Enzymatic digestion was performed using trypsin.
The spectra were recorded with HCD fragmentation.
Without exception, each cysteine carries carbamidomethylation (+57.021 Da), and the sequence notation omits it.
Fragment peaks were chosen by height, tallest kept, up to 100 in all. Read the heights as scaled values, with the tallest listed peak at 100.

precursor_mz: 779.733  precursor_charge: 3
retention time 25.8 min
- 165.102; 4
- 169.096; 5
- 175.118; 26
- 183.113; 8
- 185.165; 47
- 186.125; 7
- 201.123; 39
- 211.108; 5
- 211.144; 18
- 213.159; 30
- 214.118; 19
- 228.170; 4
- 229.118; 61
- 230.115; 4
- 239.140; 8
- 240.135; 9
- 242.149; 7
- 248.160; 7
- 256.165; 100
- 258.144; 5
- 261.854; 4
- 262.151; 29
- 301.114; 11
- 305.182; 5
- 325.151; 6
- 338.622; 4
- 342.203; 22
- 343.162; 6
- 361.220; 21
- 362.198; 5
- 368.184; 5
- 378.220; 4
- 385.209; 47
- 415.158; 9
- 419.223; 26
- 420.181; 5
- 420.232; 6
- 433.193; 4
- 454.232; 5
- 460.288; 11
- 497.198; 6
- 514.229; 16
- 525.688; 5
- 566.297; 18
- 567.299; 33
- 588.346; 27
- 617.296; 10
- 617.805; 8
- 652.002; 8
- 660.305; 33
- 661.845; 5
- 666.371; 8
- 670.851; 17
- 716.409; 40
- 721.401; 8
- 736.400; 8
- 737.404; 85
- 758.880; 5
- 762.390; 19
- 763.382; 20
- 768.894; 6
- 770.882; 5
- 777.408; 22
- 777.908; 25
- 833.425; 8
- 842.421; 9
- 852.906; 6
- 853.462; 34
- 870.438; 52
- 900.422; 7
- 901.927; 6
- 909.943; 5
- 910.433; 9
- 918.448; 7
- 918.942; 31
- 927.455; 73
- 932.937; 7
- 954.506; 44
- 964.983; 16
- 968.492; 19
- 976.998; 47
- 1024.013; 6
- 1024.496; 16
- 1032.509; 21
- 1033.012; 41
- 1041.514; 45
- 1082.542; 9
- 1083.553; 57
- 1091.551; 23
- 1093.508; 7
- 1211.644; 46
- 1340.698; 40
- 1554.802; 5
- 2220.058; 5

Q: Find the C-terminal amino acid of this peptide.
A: The residue is arginine (R).

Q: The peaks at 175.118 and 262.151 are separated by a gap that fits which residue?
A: A gap of 87.033 fits serine (S), residue mass 87.032.

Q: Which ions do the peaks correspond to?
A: 175.118 = y1 +R; 262.151 = y2 +S; 361.220 = y3 +V; 460.288 = y4 +V; 588.346 = y5 +Q; 716.409 = y6 +Q; 853.462 = y7 +H; 954.506 = y8 +T; 1083.553 = y9 +E; 1211.644 = y10 +K; 1340.698 = y11 +E; 670.851 = y11^2; 777.408 = y13^2 +NV; 870.438 = y15^2 +GE; 927.455 = y16^2 +N; 976.998 = y17^2 +V; 1041.514 = y18^2 +E; 256.165 = b2 +[+43.0058]-LV; 385.209 = b3 +E; 661.845 = y11-H2O^2; 768.894 = y13-NH3^2; 833.425 = y14-NH3^2; 918.448 = y16-H2O^2; 918.942 = y16-NH3^2; 968.492 = y17-NH3^2; 1032.509 = y18-H2O^2; 1033.012 = y18-NH3^2; 1082.542 = y19-NH3^2; 228.170 = a2; 186.125 = internal-VN-CO; 201.123 = internal-VE-CO; 211.108 = internal-VE-H2O; 214.118 = internal-VN; 229.118 = internal-VE; 240.135 = internal-EK-H2O; 258.144 = internal-EK; 301.114 = internal-NGE; 325.151 = internal-EVN-H2O; 343.162 = internal-EVN; 415.158 = internal-NGEN; 777.908 = y13^2 13C

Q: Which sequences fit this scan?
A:
1. [+43.0058]-LVEVNGENVEKETHQQVVSR, probability 99%

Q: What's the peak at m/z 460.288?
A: The peak at m/z 460.288 is y4: the last 4 residues (VVSR), charge 1+.

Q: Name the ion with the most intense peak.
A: What appears at m/z 256.165 is b2, namely the first 2 residues (LV), charge 1+.

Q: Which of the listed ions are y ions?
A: y1, y2, y3, y4, y5, y6, y7, y8, y9, y10, y11, y13, y15, y16, y17 and y18.